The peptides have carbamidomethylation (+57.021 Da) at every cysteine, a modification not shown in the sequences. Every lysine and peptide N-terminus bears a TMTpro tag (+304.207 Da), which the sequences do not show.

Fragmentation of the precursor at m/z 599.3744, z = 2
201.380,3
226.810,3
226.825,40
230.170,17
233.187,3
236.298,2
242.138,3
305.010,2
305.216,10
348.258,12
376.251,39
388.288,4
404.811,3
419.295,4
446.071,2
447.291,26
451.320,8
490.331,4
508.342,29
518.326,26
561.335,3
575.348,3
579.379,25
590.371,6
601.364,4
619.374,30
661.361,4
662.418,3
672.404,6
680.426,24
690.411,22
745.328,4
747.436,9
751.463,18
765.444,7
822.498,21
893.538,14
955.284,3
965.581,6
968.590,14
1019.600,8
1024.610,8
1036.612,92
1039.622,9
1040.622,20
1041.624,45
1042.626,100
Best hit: AAATAGK
ID confidence: secure
Could also be: none in contention
Chemical formula: C40[13C]14H94N10[15N]4O15; Precursor error: -2.6 ppm; Matched intensity: 44%; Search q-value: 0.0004; Taxon: Bdellovibrio bacteriovorus; Measured neutral mass: 1196.734 Da; Order not shown by the fragments: none
Peak assignments:
ion	m/z
intact tag	305.216
a1	348.258
b1	376.251
a2	419.295
b2	447.291
y1	451.320
a3	490.331
y2	508.342
b3	518.326
y3	579.379
p-H2O^2	590.371
b4-H2O	601.364
b4	619.374
y4-H2O	662.418
b5-H2O	672.404
y4	680.426
b5	690.411
b6	747.436
y5	751.463
y6	822.498

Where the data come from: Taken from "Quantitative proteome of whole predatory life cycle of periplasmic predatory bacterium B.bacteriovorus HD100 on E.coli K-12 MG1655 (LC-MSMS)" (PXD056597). Material from Bdellovibrio bacteriovorus HD100 was analysed. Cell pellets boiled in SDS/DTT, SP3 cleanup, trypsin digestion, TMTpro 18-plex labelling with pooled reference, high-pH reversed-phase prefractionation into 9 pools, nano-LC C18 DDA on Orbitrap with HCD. Conditions of this sample: strain: HD100 and K-12 MG1655; material: cell pellet; genotype: wild type; medium: Ca/HEPES buffer. Protein cleavage by trypsin. Instrument | Orbitrap Fusion Lumos.